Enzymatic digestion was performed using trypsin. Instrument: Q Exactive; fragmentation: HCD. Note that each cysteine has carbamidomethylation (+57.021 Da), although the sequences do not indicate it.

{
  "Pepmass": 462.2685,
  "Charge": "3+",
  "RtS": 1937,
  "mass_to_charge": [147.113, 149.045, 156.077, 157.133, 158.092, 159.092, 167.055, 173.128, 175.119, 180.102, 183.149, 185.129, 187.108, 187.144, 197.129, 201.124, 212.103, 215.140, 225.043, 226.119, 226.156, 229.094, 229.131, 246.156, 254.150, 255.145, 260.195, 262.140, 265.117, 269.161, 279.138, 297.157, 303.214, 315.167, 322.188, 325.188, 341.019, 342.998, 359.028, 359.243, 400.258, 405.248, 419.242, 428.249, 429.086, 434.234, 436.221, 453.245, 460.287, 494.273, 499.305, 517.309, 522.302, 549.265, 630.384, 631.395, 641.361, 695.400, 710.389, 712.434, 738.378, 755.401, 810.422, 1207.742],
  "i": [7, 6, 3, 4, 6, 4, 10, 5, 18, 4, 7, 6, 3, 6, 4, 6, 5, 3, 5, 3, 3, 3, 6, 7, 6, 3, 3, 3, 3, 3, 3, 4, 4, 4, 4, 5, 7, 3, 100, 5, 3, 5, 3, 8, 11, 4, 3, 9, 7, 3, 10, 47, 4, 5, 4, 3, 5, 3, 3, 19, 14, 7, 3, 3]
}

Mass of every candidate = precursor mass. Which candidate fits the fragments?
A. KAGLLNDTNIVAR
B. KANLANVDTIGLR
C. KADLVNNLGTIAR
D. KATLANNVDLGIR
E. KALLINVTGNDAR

Candidate C: KADLVNNLGTIAR.

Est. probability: 0.99
Fragment matches:
mz,ion
158.092,y1-17
175.119,y1
229.131,y2-17
246.156,y2
297.157,b3-18
315.167,b3
359.243,y3
400.258,a4
428.249,b4
460.287,y4
517.309,y5
641.361,b6
738.378,b7-17
755.401,b7